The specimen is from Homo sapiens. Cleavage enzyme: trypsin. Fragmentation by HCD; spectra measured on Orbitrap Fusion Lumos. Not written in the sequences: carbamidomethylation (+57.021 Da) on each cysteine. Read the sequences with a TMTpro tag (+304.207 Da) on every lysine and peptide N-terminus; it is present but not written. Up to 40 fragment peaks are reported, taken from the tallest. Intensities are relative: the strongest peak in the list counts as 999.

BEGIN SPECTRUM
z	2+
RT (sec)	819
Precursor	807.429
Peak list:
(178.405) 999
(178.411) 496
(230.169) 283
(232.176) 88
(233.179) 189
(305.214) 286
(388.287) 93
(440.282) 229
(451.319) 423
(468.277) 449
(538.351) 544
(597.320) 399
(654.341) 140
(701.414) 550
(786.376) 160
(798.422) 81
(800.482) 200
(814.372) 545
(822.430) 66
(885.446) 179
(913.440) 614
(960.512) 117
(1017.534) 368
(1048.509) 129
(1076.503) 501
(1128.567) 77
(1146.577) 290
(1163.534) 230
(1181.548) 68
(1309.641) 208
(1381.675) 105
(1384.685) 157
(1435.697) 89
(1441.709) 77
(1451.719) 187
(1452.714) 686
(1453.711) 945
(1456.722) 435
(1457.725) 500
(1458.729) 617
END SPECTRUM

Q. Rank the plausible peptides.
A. YEGCVYSK
Posterior probability: 0.99

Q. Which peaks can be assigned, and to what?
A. {"whole tag": 305.214, "a1+": 440.282, "y1+": 451.319, "b1+": 468.277, "y2+": 538.351, "b2+": 597.320, "b3+": 654.341, "y3+": 701.414, "a4+": 786.376, "p-H2O++": 798.422, "y4+": 800.482, "b4+": 814.372, "a5+": 885.446, "b5+": 913.440, "y5+": 960.512, "y6+": 1017.534, "a6+": 1048.509, "b6+": 1076.503, "y7-H2O+": 1128.567, "y7+": 1146.577, "b7+": 1163.534}

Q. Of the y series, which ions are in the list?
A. y1, y2, y3, y4, y5, y6 and y7.

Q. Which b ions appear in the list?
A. b1, b2, b3, b4, b5, b6 and b7.

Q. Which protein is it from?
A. Zinc finger protein castor homolog 1 (CASZ1, Q86V15), residues 656 to 663.